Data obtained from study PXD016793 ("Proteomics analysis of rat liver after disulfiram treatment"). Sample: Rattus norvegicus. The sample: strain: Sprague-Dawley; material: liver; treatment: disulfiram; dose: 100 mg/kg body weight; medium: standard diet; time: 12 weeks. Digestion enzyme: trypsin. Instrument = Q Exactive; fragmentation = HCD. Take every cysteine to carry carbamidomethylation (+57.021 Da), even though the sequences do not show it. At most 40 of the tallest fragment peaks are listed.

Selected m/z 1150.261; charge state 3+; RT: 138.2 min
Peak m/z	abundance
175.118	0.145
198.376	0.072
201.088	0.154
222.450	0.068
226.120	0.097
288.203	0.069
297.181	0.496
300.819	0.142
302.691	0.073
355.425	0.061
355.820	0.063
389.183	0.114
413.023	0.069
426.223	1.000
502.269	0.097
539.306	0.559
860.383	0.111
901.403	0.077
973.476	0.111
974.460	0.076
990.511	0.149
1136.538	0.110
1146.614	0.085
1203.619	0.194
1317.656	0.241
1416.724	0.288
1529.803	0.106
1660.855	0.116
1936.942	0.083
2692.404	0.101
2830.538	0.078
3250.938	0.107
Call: ILAELLPQYLDQDLYMIVNGGVEETTELLR
Match confidence: 90%
Formula: C155H250N36O50S; Explained intensity: 30%; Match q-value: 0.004; Protein match: Aldehyde dehydrogenase family 3 member A2 (Aldh3a2, P30839); Organism: Rattus norvegicus; Observed mass: 3447.761 Da
Assignments: 175.118 y1 | 288.203 y2 | 389.183 internal PQY | 973.476 y8-NH3 | 990.511 y8 | 1146.614 y10 | 1203.619 y11 | 1317.656 y12 | 1416.724 y13 | 1529.803 y14 | 1660.855 y15